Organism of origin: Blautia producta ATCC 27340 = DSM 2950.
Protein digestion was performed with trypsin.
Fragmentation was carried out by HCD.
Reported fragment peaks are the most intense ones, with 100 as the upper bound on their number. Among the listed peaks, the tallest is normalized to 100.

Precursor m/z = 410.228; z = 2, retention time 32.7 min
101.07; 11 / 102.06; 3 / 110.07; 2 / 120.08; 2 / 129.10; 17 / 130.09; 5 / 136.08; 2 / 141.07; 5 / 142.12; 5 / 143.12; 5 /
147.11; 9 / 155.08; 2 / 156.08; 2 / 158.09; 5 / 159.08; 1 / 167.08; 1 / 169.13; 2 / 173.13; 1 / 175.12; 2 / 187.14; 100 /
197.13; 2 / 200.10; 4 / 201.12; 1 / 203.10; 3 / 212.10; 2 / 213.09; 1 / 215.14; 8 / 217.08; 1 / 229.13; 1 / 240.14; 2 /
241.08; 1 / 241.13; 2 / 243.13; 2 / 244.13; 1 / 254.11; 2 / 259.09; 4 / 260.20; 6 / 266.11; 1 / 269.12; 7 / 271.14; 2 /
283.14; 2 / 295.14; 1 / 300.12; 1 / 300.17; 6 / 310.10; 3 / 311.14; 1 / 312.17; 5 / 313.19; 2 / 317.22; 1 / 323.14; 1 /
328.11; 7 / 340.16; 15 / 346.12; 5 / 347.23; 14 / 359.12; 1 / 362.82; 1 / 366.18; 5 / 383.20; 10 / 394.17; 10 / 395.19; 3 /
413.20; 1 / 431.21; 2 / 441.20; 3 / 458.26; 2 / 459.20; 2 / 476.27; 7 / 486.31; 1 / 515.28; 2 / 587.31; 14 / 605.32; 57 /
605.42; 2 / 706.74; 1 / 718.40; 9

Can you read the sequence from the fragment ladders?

Since the precursor at m/z 410.228 has charge 2+, its neutral mass is 818.441 Da.

y series (read from the C-terminus; start 19.018, water plus a proton):
y1 147.11: +128.09 = K
y2 260.20: +113.09 = L/I
y3 347.23: +87.03 = S
y4 476.27: +129.04 = E
y5 605.32: +129.05 = E
y6 718.40: +113.08 = L/I
Between the last y ion and the whole peptide (MH+): 101.05 = T

With a calculated mass of 818.439 Da, TIEESLK is the matched peptide. The mass differences alone cannot distinguish L from I.

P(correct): 0.99
Marked peaks: 147.11 [y1+]; 260.20 [y2+]; 347.23 [y3+]; 476.27 [y4+]; 605.32 [y5+]; 718.40 [y6+]; 215.14 [b2+]; 129.10 [y1-H2O+]; 130.09 [y1-NH3+]; 458.26 [y4-H2O+]; 587.31 [y5-H2O+]; 197.13 [b2-H2O+]; 187.14 [a2+]; 173.13 [internal-SL-CO]; 201.12 [internal-SL]; 217.08 [internal-ES]; 241.08 [internal-EE-H2O]; 243.13 [internal-IE]; 259.09 [internal-EE]; 328.11 [internal-EES-H2O]; 346.12 [internal-EES]; 102.06 [imm(E)]